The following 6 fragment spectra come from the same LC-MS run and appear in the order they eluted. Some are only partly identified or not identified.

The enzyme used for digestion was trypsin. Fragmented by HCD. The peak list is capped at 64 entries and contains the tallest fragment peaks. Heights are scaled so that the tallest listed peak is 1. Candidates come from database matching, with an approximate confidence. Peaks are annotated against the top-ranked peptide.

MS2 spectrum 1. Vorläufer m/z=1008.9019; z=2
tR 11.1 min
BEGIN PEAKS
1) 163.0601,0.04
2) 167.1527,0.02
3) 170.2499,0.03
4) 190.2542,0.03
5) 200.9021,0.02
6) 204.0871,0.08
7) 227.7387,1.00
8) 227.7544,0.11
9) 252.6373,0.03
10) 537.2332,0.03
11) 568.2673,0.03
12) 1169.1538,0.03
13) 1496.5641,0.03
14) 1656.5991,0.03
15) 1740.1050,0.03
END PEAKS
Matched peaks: none made
Best match: unknown

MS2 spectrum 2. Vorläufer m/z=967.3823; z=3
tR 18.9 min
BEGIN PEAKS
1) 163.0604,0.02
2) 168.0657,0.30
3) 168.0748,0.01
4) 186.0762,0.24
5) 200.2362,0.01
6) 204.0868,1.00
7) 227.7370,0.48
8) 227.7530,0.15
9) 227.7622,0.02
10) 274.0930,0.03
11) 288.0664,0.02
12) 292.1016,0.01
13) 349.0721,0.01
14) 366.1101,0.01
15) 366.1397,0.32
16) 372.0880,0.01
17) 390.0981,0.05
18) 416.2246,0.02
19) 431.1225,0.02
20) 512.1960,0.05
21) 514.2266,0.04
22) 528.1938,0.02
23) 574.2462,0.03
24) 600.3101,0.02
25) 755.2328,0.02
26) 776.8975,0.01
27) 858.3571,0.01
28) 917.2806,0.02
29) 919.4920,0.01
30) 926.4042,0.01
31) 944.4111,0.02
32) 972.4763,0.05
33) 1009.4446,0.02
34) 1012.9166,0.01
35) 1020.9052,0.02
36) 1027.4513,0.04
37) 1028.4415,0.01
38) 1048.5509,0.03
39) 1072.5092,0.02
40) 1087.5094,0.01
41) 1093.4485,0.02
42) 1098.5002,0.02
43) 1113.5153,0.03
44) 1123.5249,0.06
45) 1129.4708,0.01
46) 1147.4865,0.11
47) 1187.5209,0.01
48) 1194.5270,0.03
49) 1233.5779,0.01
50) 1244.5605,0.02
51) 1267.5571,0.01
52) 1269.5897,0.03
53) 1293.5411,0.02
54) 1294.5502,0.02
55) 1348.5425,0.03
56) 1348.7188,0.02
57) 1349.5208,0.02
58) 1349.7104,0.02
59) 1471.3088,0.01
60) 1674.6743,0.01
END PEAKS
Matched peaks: none made
Best match: no peptide assigned

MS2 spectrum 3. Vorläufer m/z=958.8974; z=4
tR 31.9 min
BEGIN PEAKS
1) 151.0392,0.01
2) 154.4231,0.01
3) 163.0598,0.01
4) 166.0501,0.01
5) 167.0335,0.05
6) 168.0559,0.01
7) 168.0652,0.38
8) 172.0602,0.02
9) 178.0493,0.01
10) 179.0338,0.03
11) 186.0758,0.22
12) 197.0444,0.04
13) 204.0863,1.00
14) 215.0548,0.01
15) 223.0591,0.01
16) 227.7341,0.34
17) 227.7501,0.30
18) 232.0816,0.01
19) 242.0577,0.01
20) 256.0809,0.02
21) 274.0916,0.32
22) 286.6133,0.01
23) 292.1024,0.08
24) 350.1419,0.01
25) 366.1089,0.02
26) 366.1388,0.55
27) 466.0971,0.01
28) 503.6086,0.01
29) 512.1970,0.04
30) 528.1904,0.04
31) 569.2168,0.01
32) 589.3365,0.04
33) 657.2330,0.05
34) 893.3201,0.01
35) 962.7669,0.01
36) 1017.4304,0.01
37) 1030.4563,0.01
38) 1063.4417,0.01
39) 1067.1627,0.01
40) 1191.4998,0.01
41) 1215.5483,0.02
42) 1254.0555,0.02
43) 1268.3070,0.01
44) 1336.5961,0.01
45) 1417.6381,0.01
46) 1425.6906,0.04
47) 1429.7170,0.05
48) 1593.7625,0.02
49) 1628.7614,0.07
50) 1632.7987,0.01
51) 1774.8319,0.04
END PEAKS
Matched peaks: none made
Best match: not identified

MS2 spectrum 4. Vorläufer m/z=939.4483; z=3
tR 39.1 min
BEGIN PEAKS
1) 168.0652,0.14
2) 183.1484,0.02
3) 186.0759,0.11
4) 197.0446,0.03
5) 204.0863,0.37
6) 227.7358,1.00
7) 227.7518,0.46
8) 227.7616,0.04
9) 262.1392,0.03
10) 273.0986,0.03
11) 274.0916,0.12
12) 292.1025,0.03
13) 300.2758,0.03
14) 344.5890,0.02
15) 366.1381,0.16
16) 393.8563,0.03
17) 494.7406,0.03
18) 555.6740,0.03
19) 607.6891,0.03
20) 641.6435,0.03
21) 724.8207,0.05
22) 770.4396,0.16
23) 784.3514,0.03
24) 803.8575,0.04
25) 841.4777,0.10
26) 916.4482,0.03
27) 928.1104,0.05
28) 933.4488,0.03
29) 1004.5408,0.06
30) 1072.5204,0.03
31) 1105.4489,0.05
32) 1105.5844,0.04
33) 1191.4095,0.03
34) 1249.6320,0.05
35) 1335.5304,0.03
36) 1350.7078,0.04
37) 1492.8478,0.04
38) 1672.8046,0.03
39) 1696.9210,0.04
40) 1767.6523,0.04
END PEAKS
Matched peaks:
770.4396	y7
841.4777	y8
1004.5408	y9
1105.5844	y10
1249.6320	y12
1350.7078	y13
1105.4489	b10
933.4488	p-H2O^3
Best match: VEGDTC(+57.02)SLNEFTITGSTYAPIGEVQK
P(correct): 0.90
Chemical formula: C121H190N30O45S
Backbone bonds with an ion: 7 of 25
Residues the ladder does not order: V1-E10, F11-I13, G15-S16, P20-K26

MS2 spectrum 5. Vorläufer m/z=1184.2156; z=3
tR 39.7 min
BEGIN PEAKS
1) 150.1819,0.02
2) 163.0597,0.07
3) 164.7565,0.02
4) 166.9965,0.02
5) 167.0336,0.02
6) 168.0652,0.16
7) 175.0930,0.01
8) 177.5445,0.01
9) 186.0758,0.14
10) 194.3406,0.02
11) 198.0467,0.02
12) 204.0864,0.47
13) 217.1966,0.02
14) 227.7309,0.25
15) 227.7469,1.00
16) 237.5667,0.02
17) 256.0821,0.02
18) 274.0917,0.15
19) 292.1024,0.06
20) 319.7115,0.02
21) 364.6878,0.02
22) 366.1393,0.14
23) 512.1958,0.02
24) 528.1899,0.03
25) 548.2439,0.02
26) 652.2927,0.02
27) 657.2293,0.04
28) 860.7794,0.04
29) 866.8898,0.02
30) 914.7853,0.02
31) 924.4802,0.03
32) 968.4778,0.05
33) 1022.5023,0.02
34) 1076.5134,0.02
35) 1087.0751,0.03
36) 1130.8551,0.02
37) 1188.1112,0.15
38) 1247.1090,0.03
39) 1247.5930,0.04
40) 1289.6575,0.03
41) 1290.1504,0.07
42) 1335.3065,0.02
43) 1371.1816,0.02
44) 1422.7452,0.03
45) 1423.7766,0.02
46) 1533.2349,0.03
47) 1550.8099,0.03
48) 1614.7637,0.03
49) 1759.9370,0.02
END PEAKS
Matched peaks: none made
Best match: no reliable match

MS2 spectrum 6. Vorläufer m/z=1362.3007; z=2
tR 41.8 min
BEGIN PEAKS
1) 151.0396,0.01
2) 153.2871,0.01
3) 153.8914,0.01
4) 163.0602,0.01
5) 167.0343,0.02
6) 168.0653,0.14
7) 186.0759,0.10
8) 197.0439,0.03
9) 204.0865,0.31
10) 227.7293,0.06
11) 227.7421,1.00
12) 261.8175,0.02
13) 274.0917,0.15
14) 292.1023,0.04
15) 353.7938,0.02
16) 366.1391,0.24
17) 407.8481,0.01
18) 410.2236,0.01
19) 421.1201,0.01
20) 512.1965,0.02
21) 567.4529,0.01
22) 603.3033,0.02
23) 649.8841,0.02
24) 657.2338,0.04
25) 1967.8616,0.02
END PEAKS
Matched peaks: none made
Best match: unidentified